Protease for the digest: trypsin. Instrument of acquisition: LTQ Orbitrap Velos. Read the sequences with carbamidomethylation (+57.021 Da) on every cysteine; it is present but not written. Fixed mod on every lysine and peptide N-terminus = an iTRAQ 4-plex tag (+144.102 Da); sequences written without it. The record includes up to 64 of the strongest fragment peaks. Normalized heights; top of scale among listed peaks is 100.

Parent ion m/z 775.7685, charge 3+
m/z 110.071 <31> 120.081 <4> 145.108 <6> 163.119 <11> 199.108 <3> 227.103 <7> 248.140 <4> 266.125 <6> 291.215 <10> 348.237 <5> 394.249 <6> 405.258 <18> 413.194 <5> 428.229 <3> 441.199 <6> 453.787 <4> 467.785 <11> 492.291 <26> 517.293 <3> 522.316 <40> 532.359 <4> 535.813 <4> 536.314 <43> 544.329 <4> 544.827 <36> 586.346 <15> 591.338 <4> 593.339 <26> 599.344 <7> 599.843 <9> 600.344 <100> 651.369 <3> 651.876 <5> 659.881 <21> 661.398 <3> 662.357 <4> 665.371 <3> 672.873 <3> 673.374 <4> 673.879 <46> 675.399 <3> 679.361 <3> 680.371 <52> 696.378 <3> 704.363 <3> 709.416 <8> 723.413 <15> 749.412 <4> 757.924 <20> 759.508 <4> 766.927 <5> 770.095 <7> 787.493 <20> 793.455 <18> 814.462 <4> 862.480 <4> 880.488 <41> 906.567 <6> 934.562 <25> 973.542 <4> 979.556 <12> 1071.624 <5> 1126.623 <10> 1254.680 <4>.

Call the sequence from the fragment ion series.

A precursor at m/z 775.7685 with charge 3+ means a neutral mass of 2324.284 Da.

y ladder, starting at 19.018 for water plus a proton, read from the C-terminus:
y1 291.215: +272.197 = K(+144.10)
y2 348.237: +57.022 = G
y3 405.258: +57.021 = G
y4 492.291: +87.033 = S
y5 593.339: +101.048 = T
y6 680.371: +87.032 = S
y7 793.455: +113.084 = L/I
y8 880.488: +87.033 = S
y9 979.556: +99.068 = V
y10 1126.623: +147.067 = F
y11 1254.680: +128.057 = Q
MH+ minus the last y ion: 1070.61 = an open gap

We read the b series from the N-terminus, starting from a proton (1.007):
b ion 787.493: +786.486 = an open gap
b ion 934.562: +147.069 = F
b ion 1071.624: +137.062 = H

Result: [786.486]FHQFVSLSTSGGK, incomplete where a mass is shown. Read L as L or I.

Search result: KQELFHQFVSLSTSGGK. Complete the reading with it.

Gap 786.486 -> (+144.10)-K(+144.10)QEL (786.484)
Total: 2324.285 Da calculated, 2324.284 Da from the precursor.

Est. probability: 99%
Annotation:
291.22: y1
348.24: y2
405.26: y3
492.29: y4
593.34: y5
680.37: y6
793.46: y7
880.49: y8
979.56: y9
1126.62: y10
1254.68: y11
696.38: y12++
787.49: b4
394.25: b4++
934.56: b5
467.79: b5++
1071.62: b6
536.31: b6++
600.34: b7++
673.88: b8++
723.41: b9++
766.93: b10++
662.36: y6-H2O
862.48: y8-H2O
591.34: b7-H2O++
665.37: b8-NH3++
757.92: b10-H2O++
814.46: b11-H2O++
906.57: a5
770.10: precursor-NH3+++
266.13: int HQ
413.19: int FHQ
110.07: immonium H
120.08: immonium F
145.11: whole tag